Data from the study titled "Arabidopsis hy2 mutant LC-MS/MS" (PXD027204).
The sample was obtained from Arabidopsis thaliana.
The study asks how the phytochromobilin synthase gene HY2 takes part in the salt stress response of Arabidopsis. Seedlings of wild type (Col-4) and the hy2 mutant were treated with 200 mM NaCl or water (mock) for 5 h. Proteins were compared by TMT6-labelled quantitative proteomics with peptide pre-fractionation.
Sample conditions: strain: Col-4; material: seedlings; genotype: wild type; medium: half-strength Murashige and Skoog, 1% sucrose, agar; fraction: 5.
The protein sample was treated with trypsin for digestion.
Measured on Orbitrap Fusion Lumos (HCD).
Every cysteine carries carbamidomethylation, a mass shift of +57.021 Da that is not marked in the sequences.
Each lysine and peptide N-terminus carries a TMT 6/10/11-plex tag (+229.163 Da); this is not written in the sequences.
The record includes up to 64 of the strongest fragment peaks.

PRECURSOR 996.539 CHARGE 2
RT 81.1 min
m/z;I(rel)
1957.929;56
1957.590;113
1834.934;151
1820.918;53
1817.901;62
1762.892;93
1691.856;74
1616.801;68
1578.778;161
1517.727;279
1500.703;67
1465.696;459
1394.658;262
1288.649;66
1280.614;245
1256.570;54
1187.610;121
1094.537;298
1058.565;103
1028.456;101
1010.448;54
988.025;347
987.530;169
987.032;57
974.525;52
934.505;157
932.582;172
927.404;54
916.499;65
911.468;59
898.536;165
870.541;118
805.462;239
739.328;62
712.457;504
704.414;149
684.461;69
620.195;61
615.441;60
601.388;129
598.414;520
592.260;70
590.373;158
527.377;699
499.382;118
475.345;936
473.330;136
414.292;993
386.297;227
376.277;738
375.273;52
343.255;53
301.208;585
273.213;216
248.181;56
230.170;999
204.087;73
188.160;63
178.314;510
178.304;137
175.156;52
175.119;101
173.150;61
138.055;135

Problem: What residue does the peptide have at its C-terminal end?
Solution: K, lysine.

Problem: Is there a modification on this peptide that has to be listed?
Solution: Modifications to report: none.

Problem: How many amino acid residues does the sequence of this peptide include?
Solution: 13 residues.

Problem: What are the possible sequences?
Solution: ALIANWCETNDVK
P(correct): 99%

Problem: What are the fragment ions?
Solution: 230.170 -> whole tag, 273.213 -> a1, 301.208 -> b1, 376.277 -> y1, 386.297 -> a2, 414.292 -> b2, 475.345 -> y2, 499.382 -> a3, 527.377 -> b3, 590.373 -> y3, 598.414 -> b4, 684.461 -> a5, 704.414 -> y4, 712.457 -> b5, 805.462 -> y5, 870.541 -> a6, 898.536 -> b6, 916.499 -> y6-18, 934.505 -> y6, 987.530 -> prec-18^2+, 988.025 -> prec-17^2+, 1058.565 -> b7, 1094.537 -> y7, 1187.610 -> b8, 1280.614 -> y8, 1288.649 -> b9, 1394.658 -> y9, 1465.696 -> y10, 1500.703 -> b11-17, 1517.727 -> b11, 1578.778 -> y11, 1616.801 -> b12, 1691.856 -> y12

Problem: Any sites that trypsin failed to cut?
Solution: None.

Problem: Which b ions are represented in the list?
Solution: b1, b2, b3, b4, b5, b6, b7, b8, b9, b11 and b12.

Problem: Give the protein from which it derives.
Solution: U-box domain-containing protein 4 (PUB4, O22193), residues 291 to 303 (shared; other genes: 2).

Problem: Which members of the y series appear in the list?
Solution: y1, y2, y3, y4, y5, y6, y7, y8, y9, y10, y11 and y12.